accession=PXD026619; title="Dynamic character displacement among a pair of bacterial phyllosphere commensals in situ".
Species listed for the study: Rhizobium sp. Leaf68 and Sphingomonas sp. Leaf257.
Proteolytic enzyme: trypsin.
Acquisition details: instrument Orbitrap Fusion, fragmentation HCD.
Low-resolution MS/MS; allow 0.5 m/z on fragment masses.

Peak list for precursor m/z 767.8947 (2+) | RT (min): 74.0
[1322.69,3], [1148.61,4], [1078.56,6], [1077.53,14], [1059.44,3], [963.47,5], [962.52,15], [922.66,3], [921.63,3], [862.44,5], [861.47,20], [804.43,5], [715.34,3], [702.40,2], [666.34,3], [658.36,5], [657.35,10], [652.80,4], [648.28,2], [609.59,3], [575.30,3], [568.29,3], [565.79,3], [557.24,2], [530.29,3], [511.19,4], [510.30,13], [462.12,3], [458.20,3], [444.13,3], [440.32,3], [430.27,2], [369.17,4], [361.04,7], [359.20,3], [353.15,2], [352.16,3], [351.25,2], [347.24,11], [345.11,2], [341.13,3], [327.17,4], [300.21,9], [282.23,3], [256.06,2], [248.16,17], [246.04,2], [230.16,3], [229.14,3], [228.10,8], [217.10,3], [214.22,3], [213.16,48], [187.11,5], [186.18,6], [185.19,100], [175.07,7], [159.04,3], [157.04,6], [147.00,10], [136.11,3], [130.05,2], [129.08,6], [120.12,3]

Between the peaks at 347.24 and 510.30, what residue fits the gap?
The residue mass of tyrosine (Y) is 163.06, which matches the gap of 163.06.

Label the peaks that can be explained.
imm F (120.12), y1-H2O (129.08), imm Y (136.11), y1 (147.00), a2 (185.19), b2 (213.16), y2-H2O (230.16), y2 (248.16), b3-H2O (282.23), b3 (300.21), y3 (347.24), a4 (359.20), b4-H2O (369.17), a5 (430.27), b5-H2O (440.32), b5 (458.20), y4 (510.30), y4 13C (511.19), y5 (657.35), y5 13C (658.36), y6 (804.43), y7 (861.47), y7 13C (862.44), y8 (962.52), y8 13C (963.47), y9-H2O (1059.44), y9 (1077.53), y9 13C (1078.56), y10 (1148.61), y12 (1322.69)

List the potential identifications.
{"LVSSADTGFFYVTK": "confident, 99%"}